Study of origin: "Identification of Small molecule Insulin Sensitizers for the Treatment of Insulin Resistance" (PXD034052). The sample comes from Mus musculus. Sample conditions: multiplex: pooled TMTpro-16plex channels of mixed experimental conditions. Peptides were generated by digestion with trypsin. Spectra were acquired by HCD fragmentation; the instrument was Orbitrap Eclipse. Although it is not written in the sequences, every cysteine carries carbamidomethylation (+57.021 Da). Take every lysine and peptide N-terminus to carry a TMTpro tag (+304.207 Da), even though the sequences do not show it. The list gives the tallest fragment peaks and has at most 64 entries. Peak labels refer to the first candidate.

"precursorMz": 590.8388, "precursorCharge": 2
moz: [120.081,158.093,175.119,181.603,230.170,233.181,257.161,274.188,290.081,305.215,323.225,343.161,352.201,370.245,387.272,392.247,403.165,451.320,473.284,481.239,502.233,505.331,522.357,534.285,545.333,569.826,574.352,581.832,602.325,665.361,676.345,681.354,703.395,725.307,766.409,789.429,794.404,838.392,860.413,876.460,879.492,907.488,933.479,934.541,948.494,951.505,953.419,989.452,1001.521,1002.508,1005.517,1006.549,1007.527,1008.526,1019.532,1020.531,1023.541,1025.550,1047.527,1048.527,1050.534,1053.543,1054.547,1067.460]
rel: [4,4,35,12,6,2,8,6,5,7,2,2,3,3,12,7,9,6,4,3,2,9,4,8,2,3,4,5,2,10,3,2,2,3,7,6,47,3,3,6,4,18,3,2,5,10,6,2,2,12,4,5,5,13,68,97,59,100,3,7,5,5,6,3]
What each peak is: 175.12: y1; 274.19: y2; 387.27: y3; 676.35: y5; 789.43: y6; 392.25: b1; 505.33: b2; 665.36: b3; 794.40: b4; 907.49: b5; 1006.55: b6; 158.09: y1-NH3; 257.16: y2-NH3; 370.25: y3-NH3; 766.41: a4; 879.49: a5; 581.83: precursor-H2O^2; 403.17: LCE internal; 502.23: CEIV internal; 305.22: cleaved tag
Rank 1: SLCEIVR
Estimated probability: 0.99
Next best: none in contention
Formula: C44[13C]7H90N12[15N]2O15S | Precursor mass error: +2.0 ppm | Backbone bonds with an ion: 6 of 6 | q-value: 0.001 | From protein: Serine/threonine-protein phosphatase 6 regulatory subunit 3 (Ppp6r3, Q922D4) | Residues: 214-220 | Protein's organism: Mus musculus | Specificity: one end was not made by the enzyme